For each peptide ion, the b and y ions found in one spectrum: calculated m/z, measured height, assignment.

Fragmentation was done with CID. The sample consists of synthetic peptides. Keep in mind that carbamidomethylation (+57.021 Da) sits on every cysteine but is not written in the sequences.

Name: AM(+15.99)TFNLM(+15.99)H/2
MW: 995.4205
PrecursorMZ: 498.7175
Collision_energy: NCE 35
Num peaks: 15
156.0768 28 y1
219.0798 291 b2
303.1122 83 y2
320.1275 111 b3
339.1574 28 y5^2
389.6812 42 y6^2
416.1962 125 y3
463.1989 333 y7^2
467.1959 652 b4
530.2391 236 y4
581.2388 111 b5
677.3076 347 y5
694.3229 69 b6
778.3552 999 y6
841.3583 42 b7

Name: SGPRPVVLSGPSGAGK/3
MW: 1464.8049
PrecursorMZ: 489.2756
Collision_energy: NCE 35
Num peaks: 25
204.1343 20 y2
258.6425 120 y6^2
287.1532 60 y7^2
297.6715 30 b6^2
330.6692 270 y8^2
332.1928 40 y4
347.2057 190 b7^2
387.2112 250 y9^2
403.7478 789 b8^2
419.2249 30 y5
436.7455 30 y10^2
447.2638 999 b9^2
475.7745 230 b10^2
516.2776 699 y6
567.8170 40 b12^2
573.2991 569 y7
594.3358 90 b6
631.8462 60 b14^2
660.3311 699 y8
661.3830 220 y14^2
693.4042 460 b7
773.4152 70 y9
806.4883 140 b8
893.5203 30 b9
950.5418 20 b10

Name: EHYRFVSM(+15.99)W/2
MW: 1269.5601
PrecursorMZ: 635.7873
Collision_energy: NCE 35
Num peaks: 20
205.0972 200 y1
267.1088 246 b2
352.1326 353 y2
416.7086 46 b6^2
421.2049 77 y6^2
430.1721 184 b3
439.1646 983 y3
460.2247 61 b7^2
502.7366 61 y7^2
533.7424 999 b8^2
538.2330 138 y4
571.2660 369 y8^2
586.2732 446 b4
685.3014 200 y5
733.3416 108 b5
832.4100 983 b6
841.4025 338 y6
919.4421 200 b7
1004.4658 645 y7
1066.4774 230 b8

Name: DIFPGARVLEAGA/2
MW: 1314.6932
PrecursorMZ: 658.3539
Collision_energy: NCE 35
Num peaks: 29
218.1135 40 y3
229.1183 80 b2
347.1561 100 y4
358.2085 30 y7^2
376.1867 180 b3
422.2378 10 y9^2
428.7374 20 b8^2
460.2402 50 y5
470.7642 849 y10^2
473.2395 40 b4
485.2794 30 b9^2
530.2609 40 b5
544.2984 789 y11^2
549.8007 190 b10^2
559.3086 70 y6
585.3193 959 b11^2
600.8404 90 y12^2
601.2980 180 b6
613.8300 599 b12^2
715.4097 60 y7
757.3992 60 b7
786.4468 30 y8
843.4683 60 y9
856.4676 80 b8
940.5211 999 y10
969.5516 390 b9
1087.5895 100 y11
1098.5942 290 b10
1169.6313 40 b11

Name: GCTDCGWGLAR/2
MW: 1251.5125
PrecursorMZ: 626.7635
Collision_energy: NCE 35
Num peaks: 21
218.0594 122 b2
246.1561 244 y2
319.1071 67 b3
359.2401 155 y3
410.2001 44 y7^2
416.2616 999 y4
434.1340 122 b4
467.7136 22 y8^2
518.2375 255 y9^2
594.1647 189 b5
598.2528 155 y10^2
602.3409 278 y5
651.1861 78 b6
659.3624 611 y6
819.3930 688 y7
837.2654 411 b7
894.2869 67 b8
934.4200 511 y8
1007.3710 233 b9
1035.4677 810 y9
1078.4081 144 b10

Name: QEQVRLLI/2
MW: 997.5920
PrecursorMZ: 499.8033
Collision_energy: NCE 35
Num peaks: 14
245.1860 106 y2
258.1085 64 b2
358.2700 42 y3
371.2527 42 y6^2
377.7140 191 b6^2
386.1670 64 b3
434.2560 999 b7^2
485.2354 64 b4
514.3712 361 y4
613.4396 128 y5
641.3365 21 b5
741.4981 149 y6
754.4206 149 b6
867.5047 128 b7

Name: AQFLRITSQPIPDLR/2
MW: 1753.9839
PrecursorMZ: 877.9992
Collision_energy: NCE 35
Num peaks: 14
288.2030 320 y2
500.2827 30 y4
616.3566 30 b5
710.4196 80 y6
778.4514 10 y13^2
830.4883 10 b7
838.4781 20 y7
925.5101 30 y8
1026.5579 50 y9
1045.5789 70 b9
1139.6418 60 y10
1255.7157 130 b11
1467.7954 999 b13
1580.8795 30 b14

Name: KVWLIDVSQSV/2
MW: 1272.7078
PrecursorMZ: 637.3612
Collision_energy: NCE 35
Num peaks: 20
205.1183 182 y2
228.1707 79 b2
333.1768 136 y3
414.2500 216 b3
420.2089 670 y4
427.7604 45 b7^2
471.2764 45 b8^2
519.2773 204 y5
527.3340 454 b4
535.3057 68 b9^2
578.8217 783 b10^2
640.4181 68 b5
747.3883 307 y7
755.4450 193 b6
854.5134 999 b7
860.4724 216 y8
941.5455 148 b8
1046.5516 114 y9
1069.6040 511 b9
1156.6361 34 b10

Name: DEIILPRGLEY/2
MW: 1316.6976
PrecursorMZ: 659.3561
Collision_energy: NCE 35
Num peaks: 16
245.0768 190 b2
311.1237 20 y2
358.1609 400 b3
471.2449 420 b4
481.2293 20 y4
537.3213 110 y9^2
568.8192 130 b10^2
584.3290 450 b5
637.3304 20 y5
734.3832 999 y6
837.4828 20 b7
847.4672 649 y7
960.5513 420 y8
1007.5884 70 b9
1073.6354 60 y9
1136.6310 70 b10

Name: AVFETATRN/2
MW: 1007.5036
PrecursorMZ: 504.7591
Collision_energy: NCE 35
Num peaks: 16
171.1128 70 b2
289.1619 80 y2
318.1812 60 b3
390.2096 200 y3
419.7063 430 y7^2
438.7323 240 b8^2
447.2238 130 b4
461.2467 190 y4
469.2405 30 y8^2
548.2715 100 b5
562.2944 240 y5
619.3086 110 b6
691.3369 160 y6
720.3563 50 b7
838.4053 280 y7
876.4574 999 b8

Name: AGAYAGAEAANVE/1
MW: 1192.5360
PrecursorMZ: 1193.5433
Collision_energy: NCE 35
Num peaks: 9
632.2886 20 y6
691.3046 70 b8
760.3472 20 y8
762.3417 90 b9
831.3843 40 y9
833.3788 160 b10
947.4218 140 b11
994.4476 20 y10
1046.4901 999 b12

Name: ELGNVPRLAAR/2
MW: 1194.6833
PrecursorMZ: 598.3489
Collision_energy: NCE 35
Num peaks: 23
175.1190 40 y1
243.1339 10 b2
246.1561 10 y2
317.1932 30 y3
342.2192 70 y6^2
383.7140 20 b7^2
391.7534 50 y7^2
414.1983 20 b4
430.2773 60 y4
440.2560 40 b8^2
448.7749 20 y8^2
477.2856 80 y9^2
511.2931 10 b10^2
513.2667 60 b5
533.8276 999 y10^2
586.3784 20 y5
683.4311 60 y6
766.4206 60 b7
879.5047 40 b8
950.5418 30 b9
953.5639 20 y9
1021.5789 190 b10
1066.6479 20 y10

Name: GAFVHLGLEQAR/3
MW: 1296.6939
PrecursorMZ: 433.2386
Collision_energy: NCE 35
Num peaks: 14
129.0659 20 b2
276.1343 10 b3
308.6743 10 y5^2
341.6872 10 b7^2
374.2146 30 y3
375.2027 10 b4
393.7271 10 y7^2
398.2292 60 b8^2
462.7505 60 b9^2
503.2572 50 y4
511.7907 100 y9^2
512.2616 100 b5
526.7798 10 b10^2
585.3250 999 y10^2

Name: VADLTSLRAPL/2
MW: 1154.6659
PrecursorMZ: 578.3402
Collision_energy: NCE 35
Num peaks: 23
171.1128 20 b2
229.1547 160 y2
286.1397 20 b3
300.1918 90 y3
328.7081 10 y6^2
379.2320 30 y7^2
399.2238 170 b4
435.7740 20 y8^2
456.2929 150 y4
464.2665 40 b9^2
493.2875 340 y9^2
500.2715 180 b5
512.7929 130 b10^2
528.8060 140 y10^2
569.3770 629 y5
656.4090 280 y6
700.3876 70 b7
757.4567 999 y7
856.4887 100 b8
870.5407 60 y8
927.5258 210 b9
985.5677 220 y9
1056.6047 20 y10